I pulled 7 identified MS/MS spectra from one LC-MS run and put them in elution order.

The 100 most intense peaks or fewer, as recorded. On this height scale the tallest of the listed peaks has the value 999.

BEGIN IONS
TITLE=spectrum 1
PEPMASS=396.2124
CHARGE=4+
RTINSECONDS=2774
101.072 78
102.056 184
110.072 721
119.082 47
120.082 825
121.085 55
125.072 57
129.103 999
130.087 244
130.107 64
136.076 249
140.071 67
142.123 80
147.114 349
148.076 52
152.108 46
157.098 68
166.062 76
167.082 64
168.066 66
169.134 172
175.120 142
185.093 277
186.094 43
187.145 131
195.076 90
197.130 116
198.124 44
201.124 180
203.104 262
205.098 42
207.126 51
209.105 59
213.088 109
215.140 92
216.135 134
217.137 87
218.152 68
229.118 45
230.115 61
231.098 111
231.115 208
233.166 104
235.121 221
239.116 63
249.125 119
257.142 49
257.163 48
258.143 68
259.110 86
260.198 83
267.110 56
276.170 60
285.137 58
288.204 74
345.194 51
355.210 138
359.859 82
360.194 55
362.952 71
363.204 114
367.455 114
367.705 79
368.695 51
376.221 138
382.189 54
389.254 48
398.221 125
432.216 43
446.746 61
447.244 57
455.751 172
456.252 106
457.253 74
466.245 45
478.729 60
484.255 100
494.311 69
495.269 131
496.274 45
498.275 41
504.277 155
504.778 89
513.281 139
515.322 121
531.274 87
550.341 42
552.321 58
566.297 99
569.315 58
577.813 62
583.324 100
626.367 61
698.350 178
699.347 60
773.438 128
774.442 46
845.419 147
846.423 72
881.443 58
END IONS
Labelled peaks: 147.114 y1 +K, 376.221 y3 +TQ, 513.281 y4 +H, 257.142 y4++, 626.367 y5 +I, 773.438 y6 +F, 455.751 y7++ +H, 504.277 y8++ +P, 577.813 y9++ +F, 367.455 y12++++ +PSK, 213.088 b2 +DP, 129.103 y1-H2O, 130.087 y1-NH3, 257.163 y2-H2O, 495.269 y4-H2O, 446.746 y7-H2O++, 195.076 b2-H2O, 185.093 a2, 345.194 internal SKF-H2O, 363.204 internal SKF, 382.189 internal FPH, 398.221 internal HFI, 101.072 Q immonium, 110.072 H immonium, 120.082 F immonium, 121.085 F immonium iso1, 130.107 y1-H2O iso1, 186.094 a2 iso1, 367.705 y12++++ iso1, 447.244 y7-H2O++ iso1, 456.252 y7++ iso1, 496.274 y4-H2O iso1, 504.778 y8++ iso1, 774.442 y6 iso1
Best hit: DPSKFPHFIHTQK (very strong, 99%)
Modified residues: none; Calculated monoisotopic mass: 1580.8100 Da; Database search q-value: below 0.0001; Residues whose order the peaks leave open: S3-K4, T11-Q12
Probable co-eluting peptide: LTEFDVEHAK/3 at m/z 396.87, with 215.140 b2, 218.152 y2, 355.210 y3, 484.255 y4, 583.324 y5, 698.350 y6, 845.419 y7

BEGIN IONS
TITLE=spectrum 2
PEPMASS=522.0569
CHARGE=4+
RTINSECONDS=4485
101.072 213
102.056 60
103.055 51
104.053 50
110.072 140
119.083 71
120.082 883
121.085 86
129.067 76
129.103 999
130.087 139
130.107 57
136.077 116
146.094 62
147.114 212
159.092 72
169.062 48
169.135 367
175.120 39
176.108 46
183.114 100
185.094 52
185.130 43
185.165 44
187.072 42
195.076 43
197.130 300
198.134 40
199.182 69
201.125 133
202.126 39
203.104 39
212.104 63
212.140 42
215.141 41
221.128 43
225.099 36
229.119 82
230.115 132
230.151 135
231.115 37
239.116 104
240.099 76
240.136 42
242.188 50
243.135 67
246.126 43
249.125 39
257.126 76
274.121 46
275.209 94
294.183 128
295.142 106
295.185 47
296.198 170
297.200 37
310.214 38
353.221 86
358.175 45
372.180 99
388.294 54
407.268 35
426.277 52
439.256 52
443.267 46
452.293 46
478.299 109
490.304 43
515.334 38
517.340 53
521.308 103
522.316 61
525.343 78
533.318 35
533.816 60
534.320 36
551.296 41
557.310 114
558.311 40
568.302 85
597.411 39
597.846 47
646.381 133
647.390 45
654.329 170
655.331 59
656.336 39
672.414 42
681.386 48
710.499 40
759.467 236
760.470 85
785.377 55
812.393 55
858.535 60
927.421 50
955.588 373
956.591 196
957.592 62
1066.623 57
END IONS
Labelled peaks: 147.114 y1 +K, 275.209 y2 +K, 388.294 y3 +L, 517.340 y4 +E, 646.381 y5 +E, 759.467 y6 +I, 858.535 y7 +V, 955.588 y8 +P, 478.299 y8++, 230.151 b2 +TK, 426.277 b4 +PV, 525.343 b5 +V, 672.414 b6 +F, 129.103 y1-H2O, 130.087 y1-NH3, 1066.623 y9-NH3, 533.318 y9-H2O++, 533.816 y9-NH3++, 597.846 y10-NH3++, 212.140 b2-H2O, 557.310 b10-NH3++, 296.198 internal PVV, 310.214 internal PVI, 358.175 internal TQQ, 372.180 internal IEE, 439.256 internal PVIE, 443.267 internal PVVF, 568.302 internal PVIEE, 681.386 internal PVIEEL, 101.072 Q immonium, 102.056 E immonium, 120.082 F immonium, 121.085 F immonium iso1, 130.107 y1-H2O iso1, 297.200 internal PVV iso1, 534.320 y9-NH3++ iso1, 647.390 y5 iso1, 760.470 y6 iso1, 956.591 y8 iso1, 957.592 y8 iso2
Best hit: TKPVVFTTQQPVIEELKK (very strong, 99%)
Modified residues: none; Calculated monoisotopic mass: 2084.1881 Da; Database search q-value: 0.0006; Residues whose order the peaks leave open: T1-K2, P3-V4, T7-Q10

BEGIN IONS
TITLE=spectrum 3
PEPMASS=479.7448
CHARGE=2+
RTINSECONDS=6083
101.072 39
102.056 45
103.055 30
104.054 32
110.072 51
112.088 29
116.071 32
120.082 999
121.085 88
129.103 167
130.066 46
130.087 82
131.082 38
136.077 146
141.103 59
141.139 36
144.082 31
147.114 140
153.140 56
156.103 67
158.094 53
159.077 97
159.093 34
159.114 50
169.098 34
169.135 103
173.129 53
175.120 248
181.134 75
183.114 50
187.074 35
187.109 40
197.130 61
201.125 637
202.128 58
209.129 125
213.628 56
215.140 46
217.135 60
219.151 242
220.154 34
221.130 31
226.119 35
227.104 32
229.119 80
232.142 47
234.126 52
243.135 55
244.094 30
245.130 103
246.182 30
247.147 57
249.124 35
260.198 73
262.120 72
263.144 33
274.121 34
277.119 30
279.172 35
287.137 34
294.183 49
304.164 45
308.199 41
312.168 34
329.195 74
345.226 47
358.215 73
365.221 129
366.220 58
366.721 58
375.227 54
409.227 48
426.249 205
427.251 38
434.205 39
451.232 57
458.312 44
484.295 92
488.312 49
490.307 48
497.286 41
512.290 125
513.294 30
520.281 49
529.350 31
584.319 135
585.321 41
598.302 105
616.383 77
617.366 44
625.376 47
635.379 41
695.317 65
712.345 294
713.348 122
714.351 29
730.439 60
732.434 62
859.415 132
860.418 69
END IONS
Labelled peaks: 175.120 y1 +R, 304.164 y2 +E, 451.232 y3 +F, 598.302 y4 +F, 712.345 y5 +N, 859.415 y6 +F, 247.147 b2 +VF, 158.094 y1-NH3, 287.137 y2-NH3, 434.205 y3-NH3, 695.317 y5-NH3, 219.151 a2, 102.056 E immonium, 112.088 R-NH3 immonium, 120.082 F immonium, 121.085 F immonium iso1, 220.154 a2 iso1, 713.348 y5 iso1, 714.351 y5 iso2, 860.418 y6 iso1
Best hit: VFNFFER (very strong, 99%)
Modified residues: none; Calculated monoisotopic mass: 957.4709 Da; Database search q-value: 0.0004; Residues whose order the peaks leave open: none

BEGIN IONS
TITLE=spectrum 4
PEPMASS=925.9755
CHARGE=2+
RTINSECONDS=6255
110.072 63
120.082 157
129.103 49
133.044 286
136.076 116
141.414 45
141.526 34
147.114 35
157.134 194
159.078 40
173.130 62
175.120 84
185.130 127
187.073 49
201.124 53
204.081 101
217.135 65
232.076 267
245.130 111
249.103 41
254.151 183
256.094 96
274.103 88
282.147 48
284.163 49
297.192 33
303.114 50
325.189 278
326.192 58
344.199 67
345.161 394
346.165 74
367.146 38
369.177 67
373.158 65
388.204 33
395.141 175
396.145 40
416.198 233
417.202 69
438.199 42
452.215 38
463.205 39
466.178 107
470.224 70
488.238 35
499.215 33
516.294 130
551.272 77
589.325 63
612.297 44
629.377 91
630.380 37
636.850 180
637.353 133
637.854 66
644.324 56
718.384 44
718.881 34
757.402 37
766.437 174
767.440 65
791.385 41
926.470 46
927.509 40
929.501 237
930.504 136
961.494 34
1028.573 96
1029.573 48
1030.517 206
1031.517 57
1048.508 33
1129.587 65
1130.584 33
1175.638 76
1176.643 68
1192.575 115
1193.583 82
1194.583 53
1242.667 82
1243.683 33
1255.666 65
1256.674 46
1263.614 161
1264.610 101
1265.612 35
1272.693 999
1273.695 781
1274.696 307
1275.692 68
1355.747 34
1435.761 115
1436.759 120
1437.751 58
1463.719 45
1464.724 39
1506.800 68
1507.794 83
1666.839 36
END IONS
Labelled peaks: 175.120 y1 +R, 516.294 y5, 629.377 y6 +I, 766.437 y7 +H, 929.501 y8 +Y, 1028.573 y9 +V, 1175.638 y10 +F, 1272.693 y11 +P, 636.850 y11++, 1435.761 y12 +Y, 718.384 y12++, 1506.800 y13 +A, 1666.839 y14 +C(cam), 185.130 b2 +AI, 345.161 b3 +C(cam), 416.198 b4 +A, 1255.666 y11-NH3, 157.134 a2, 388.204 a4, 204.081 internal C(cam)A-CO, 217.135 internal PF-CO, 232.076 internal C(cam)A, 245.130 internal PF, 344.199 internal PFV, 395.141 internal C(cam)AY, 644.324 internal PFVYH, 110.072 H immonium, 120.082 F immonium, 133.044 C(cam) immonium, 136.076 Y immonium, 346.165 b3 iso1, 396.145 internal C(cam)AY iso1, 417.202 b4 iso1, 630.380 y6 iso1, 637.353 y11++ iso1, 637.854 y11++ iso2, 718.881 y12++ iso1, 767.440 y7 iso1, 930.504 y8 iso1, 1029.573 y9 iso1, 1176.643 y10 iso1, 1256.674 y11-NH3 iso1, 1273.695 y11 iso1, 1274.696 y11 iso2, 1275.692 y11 iso3, 1436.759 y12 iso1, 1437.751 y12 iso2, 1507.794 y13 iso1
Best hit: AIC(cam)AYPFVYHIGNGIR (very strong, 99%)
Modified residues: carbamidomethylation on C3; Calculated monoisotopic mass: 1849.9298 Da; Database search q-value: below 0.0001; Residues whose order the peaks leave open: A1-I2, G12-I15

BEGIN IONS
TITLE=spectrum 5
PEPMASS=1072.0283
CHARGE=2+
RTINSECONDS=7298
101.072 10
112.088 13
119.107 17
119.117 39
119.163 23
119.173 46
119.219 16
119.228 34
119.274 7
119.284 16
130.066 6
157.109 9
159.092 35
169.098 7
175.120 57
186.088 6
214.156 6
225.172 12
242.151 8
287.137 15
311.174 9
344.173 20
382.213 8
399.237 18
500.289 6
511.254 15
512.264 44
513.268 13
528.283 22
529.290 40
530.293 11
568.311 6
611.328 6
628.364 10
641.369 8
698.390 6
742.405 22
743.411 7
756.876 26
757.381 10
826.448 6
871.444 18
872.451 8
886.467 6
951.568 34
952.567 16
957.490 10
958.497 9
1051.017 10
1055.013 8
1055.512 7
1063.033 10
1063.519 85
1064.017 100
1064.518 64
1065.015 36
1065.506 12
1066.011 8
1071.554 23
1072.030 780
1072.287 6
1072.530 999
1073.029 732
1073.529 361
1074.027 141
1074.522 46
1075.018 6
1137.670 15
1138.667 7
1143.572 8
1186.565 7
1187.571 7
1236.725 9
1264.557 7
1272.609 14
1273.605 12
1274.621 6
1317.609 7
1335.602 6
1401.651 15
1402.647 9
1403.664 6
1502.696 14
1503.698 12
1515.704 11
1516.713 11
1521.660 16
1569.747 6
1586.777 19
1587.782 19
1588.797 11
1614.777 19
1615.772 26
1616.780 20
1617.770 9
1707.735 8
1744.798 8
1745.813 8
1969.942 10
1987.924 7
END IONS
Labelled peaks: 175.120 y1 +R, 529.290 y4 +PAW, 628.364 y5 +V, 742.405 y6 +N, 871.444 y7 +E, 1186.565 y9 +WE, 1317.609 y10 +M, 1502.696 y12 +GQ, 1615.772 y13 +I, 1744.798 y14 +E, 399.237 b3 +RLE, 528.283 b4 +E, 641.369 b5 +I, 698.390 b6 +G, 826.448 b7 +Q, 957.490 b8 +M, 1143.572 b9 +W, 1272.609 b10 +E, 1401.651 b11 +E, 1515.704 b12 +N, 1614.777 b13 +V, 157.109 y1-H2O, 344.173 y2-NH3, 512.264 y4-NH3, 611.328 y5-NH3, 1969.942 y16-NH3, 382.213 b3-NH3, 511.254 b4-NH3, 500.289 a4, 1586.777 a13, 1063.033 parent-H2O++, 1063.519 parent-NH3++, 1072.030 parent++, 169.098 internal PA, 186.088 internal GQ, 311.174 internal NVP, 101.072 Q immonium, 112.088 R-NH3 immonium, 159.092 W immonium, 513.268 y4-NH3 iso1, 530.293 y4 iso1, 743.411 y6 iso1, 872.451 y7 iso1, 958.497 b8 iso1, 1064.017 parent-NH3++ iso1, 1064.518 parent-NH3++ iso2, 1065.015 parent-NH3++ iso3, 1072.530 parent++ iso1, 1073.029 parent++ iso2, 1073.529 parent++ iso3, 1187.571 y9 iso1, 1273.605 b10 iso1, 1402.647 b11 iso1, 1503.698 y12 iso1, 1516.713 b12 iso1, 1587.782 a13 iso1, 1588.797 a13 iso2, 1616.780 y13 iso1, 1617.770 y13 iso2, 1745.813 y14 iso1
Best hit: RLEEIGQMWEENVPAWR (very strong, 99%)
Modified residues: none; Calculated monoisotopic mass: 2142.0317 Da; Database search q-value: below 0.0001; Residues whose order the peaks leave open: R1-E3, P14-W16

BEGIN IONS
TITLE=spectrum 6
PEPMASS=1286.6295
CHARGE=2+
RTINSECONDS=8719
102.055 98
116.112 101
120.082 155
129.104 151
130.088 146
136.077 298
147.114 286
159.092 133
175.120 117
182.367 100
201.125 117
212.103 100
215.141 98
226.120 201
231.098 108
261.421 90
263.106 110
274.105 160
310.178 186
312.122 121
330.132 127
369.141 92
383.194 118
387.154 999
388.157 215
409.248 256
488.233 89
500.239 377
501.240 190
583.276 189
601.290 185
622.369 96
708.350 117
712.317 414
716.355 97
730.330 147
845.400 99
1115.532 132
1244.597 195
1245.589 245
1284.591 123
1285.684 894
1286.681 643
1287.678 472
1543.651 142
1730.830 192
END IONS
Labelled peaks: 147.114 y1 +K, 310.178 y2 +Y, 409.248 y3 +V, 1244.597 y10, 330.132 b3 +(ac)-ASE, 387.154 b4 +G, 500.239 b5 +I, 601.290 b6 +T, 730.330 b7 +E, 129.104 y1-H2O, 130.088 y1-NH3, 312.122 b3-H2O, 369.141 b4-H2O, 583.276 b6-H2O, 712.317 b7-H2O, 215.141 internal IT, 231.098 internal TE, 274.105 internal SEG, 102.055 E immonium, 136.077 Y immonium, 388.157 b4 iso1, 501.240 b5 iso1
Best hit: (ac)-ASEGITEIDSGLIETNYDNVVYK (strong, 90%)
Modified residues: acetylation on the N-terminus; Calculated monoisotopic mass: 2571.2228 Da; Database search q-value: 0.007; Residues whose order the peaks leave open: A1-E3, I8-I13, E14-V20

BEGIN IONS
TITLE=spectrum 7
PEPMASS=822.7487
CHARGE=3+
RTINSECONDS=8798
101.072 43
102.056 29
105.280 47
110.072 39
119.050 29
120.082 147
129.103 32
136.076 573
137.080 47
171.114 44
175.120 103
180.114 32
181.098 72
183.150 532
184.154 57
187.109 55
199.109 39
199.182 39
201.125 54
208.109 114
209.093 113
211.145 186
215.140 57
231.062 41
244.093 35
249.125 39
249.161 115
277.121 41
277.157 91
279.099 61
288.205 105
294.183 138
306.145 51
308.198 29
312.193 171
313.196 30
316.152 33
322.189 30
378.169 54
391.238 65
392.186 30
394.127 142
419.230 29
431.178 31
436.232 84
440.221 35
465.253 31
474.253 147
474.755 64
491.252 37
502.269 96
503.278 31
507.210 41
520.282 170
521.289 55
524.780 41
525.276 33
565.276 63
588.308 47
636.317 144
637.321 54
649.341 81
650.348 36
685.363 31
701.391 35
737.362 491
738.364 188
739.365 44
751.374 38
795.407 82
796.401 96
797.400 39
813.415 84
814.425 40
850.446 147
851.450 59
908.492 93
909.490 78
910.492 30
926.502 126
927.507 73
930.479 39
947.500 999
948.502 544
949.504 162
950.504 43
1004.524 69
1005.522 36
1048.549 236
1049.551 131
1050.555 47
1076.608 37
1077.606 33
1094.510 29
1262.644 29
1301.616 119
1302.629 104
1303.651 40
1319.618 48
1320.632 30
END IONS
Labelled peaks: 175.120 y1 +R, 322.189 y2 +F, 436.232 y3 +N, 565.276 y4 +E, 636.317 y5 +A, 737.362 y6 +T, 850.446 y7 +I, 947.500 y8 +P, 474.253 y8++, 1048.549 y9 +T, 524.780 y9++, 1262.644 y11 +DV, 813.415 b7, 926.502 b8 +L, 1319.618 b11 +YDD, 930.479 y8-NH3, 208.109 b2-H2O, 209.093 b2-NH3, 306.145 b3-NH3, 419.230 b4-NH3, 520.282 b5-NH3, 795.407 b7-H2O, 908.492 b8-H2O, 1301.616 b11-H2O, 101.072 a1, 171.114 internal TP-CO, 181.098 internal TP-H2O, 183.150 internal PI-CO, 199.109 internal TP, 201.125 internal VT, 211.145 internal PI, 215.140 internal IT, 231.062 internal DD, 244.093 internal EN, 249.125 internal TF, 249.161 internal LY-CO, 277.121 internal FE, 277.157 internal LY, 279.099 internal YD, 294.183 internal PIT-H2O, 308.198 internal PPI, 312.193 internal PIT, 316.152 internal DVT, 378.169 internal TFE, 392.186 internal LYD, 394.127 internal YDD, 431.178 internal DDVT, 491.252 internal ITFE, 507.210 internal LYDD, 588.308 internal PITFE, 685.363 internal PPITFE, 701.391 internal PITFEL, 102.056 E immonium, 120.082 F immonium, 136.076 Y immonium, 137.080 Y immonium iso1, 184.154 internal PI-CO iso1, 313.196 internal PIT iso1, 474.755 y8++ iso1, 521.289 b5-NH3 iso1, 637.321 y5 iso1, 738.364 y6 iso1, 739.365 y6 iso2, 814.425 b7 iso1, 851.450 y7 iso1, 909.490 b8-H2O iso1, 910.492 b8-H2O iso2, 927.507 b8 iso1, 948.502 y8 iso1, 949.504 y8 iso2, 950.504 y8 iso3, 1049.551 y9 iso1, 1050.555 y9 iso2, 1302.629 b11-H2O iso1, 1320.632 b11 iso1
Best hit: QPPITFELYDDVTPITAENFR (very strong, 99%)
Modified residues: none; Calculated monoisotopic mass: 2465.2115 Da; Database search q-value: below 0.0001; Residues whose order the peaks leave open: Q1-E7, Y9-D10

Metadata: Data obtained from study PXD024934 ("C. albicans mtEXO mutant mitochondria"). Material from Candida albicans was analysed. Conditions of this sample: material: isolated mitochondria; extract: FASP trypsin digest. Digested with trypsin. Instrument and fragmentation method: LTQ Orbitrap Elite, HCD.